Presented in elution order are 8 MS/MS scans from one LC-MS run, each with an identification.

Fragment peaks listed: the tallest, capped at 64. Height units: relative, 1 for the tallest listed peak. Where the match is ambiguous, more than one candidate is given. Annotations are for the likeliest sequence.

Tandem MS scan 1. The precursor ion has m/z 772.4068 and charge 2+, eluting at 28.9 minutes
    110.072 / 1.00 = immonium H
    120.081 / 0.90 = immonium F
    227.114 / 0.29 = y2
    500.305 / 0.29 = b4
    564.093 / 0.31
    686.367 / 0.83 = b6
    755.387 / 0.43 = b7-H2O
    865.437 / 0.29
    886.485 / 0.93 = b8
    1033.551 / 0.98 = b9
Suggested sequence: (tmt)-GAAAGESLFVANHA [0.90]
Mass error: -0.2 ppm
Precursor neutral mass: 1542.799 Da

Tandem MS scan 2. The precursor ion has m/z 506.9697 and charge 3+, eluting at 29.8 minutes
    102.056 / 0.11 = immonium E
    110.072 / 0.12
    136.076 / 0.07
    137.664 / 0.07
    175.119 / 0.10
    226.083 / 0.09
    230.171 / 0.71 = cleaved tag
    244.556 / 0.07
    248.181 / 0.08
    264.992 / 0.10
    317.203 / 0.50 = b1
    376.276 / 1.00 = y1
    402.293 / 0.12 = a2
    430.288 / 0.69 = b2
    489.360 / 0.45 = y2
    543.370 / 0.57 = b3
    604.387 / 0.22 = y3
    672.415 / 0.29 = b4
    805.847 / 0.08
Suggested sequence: (tmt)-SLLENQDIK(tmt) selected as M+1 [0.99]
From protein: Keratin 94 (krt94, Q05AL9)
Taxon: Danio rerio
Precursor neutral mass: 1517.887 Da (M+1 peak)

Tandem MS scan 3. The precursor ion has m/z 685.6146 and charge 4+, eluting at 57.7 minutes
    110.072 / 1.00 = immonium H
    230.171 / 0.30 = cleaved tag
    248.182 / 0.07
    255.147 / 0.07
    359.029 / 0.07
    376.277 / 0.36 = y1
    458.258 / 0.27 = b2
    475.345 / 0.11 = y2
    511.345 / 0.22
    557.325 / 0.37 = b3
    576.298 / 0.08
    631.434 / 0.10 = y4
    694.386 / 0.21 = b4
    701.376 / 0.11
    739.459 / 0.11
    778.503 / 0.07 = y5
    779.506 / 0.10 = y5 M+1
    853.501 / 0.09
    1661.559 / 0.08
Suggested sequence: (tmt)-NNVHINDNVLNMSHEFGVVK(tmt) selected as M+1 [0.85]
From protein: GDP-L-fucose synthase (gfus.2, Q6DC41)
Taxon: Danio rerio
Precursor neutral mass: 2738.429 Da (M+1 peak)

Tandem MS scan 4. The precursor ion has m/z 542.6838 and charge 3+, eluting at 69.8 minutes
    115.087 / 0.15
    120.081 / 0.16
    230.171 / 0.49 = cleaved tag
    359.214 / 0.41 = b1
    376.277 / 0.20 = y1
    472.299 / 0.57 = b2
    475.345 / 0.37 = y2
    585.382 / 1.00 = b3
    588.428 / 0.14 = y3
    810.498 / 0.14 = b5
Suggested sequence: (tmt)-ELLPQVQLVK(tmt) selected as M+1 [0.99]
From protein: Prothrombin (f2, E7FAN5)
Taxon: Danio rerio
Precursor neutral mass: 1625.030 Da (M+1 peak)

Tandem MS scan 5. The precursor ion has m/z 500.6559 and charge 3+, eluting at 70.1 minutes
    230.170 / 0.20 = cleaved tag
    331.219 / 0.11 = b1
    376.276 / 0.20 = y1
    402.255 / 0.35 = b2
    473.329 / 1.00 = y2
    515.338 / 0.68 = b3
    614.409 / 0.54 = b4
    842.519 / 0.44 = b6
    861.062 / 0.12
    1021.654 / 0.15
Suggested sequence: (tmt)-TALVLDALPK(tmt) selected as M+1 [0.99]
From protein: Flotillin (flot2b, Q6PFT0)
Taxon: Danio rerio
Precursor neutral mass: 1498.946 Da (M+1 peak)

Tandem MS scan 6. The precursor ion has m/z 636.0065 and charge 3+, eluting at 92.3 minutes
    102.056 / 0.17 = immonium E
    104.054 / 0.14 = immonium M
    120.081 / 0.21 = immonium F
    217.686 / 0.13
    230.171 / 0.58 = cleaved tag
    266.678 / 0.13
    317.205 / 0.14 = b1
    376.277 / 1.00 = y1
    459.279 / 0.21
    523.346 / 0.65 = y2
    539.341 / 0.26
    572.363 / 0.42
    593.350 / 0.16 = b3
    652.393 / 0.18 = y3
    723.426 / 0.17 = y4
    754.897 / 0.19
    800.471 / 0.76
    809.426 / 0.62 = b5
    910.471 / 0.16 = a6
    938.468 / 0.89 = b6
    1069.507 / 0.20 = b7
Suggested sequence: (tmt)-SYLSEEMLAEFK(tmt) selected as M+1 [0.99]
From protein: Troponin C, skeletal muscle (tnnc2.2, Q9I8U8)
Taxon: Danio rerio
Precursor neutral mass: 1904.998 Da (M+1 peak)

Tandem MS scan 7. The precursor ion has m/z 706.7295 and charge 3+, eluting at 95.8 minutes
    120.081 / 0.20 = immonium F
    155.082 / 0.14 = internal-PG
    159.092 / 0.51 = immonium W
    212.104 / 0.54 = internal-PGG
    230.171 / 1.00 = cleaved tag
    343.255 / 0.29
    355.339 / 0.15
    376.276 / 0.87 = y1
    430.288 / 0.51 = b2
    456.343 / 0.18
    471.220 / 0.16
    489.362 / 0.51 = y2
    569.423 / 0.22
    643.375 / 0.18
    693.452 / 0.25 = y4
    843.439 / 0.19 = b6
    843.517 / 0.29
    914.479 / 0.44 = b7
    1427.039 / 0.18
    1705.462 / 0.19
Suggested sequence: (tmt)-VTPDSNAPGGLWGFIK(tmt) selected as M+1 [0.90]
From protein: Protein PRRC1 (prrc1, Q5XJA3)
Taxon: Danio rerio
Precursor neutral mass: 2117.167 Da (M+1 peak)

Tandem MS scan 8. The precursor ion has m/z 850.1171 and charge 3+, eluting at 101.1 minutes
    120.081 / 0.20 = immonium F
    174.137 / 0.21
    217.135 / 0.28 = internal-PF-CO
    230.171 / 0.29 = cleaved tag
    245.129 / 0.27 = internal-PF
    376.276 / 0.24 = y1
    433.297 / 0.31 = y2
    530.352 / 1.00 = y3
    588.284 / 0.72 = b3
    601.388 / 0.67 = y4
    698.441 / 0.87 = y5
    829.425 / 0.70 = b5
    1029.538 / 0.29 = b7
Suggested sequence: (tmt)-NEDIQLSPFMAEIMPAPGK(tmt) selected as M+2 [0.90]
From protein: Filamin-A isoform X1 (flna, A0A8M3AYA1)
Taxon: Danio rerio
Precursor neutral mass: 2547.329 Da (M+2 peak)

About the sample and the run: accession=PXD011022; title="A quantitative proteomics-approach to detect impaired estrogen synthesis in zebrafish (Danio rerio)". The biological source of the sample is Danio rerio. Recorded for this sample: material: testis; time: 21 days exposure. Enzyme: trypsin. Measured on Q Exactive.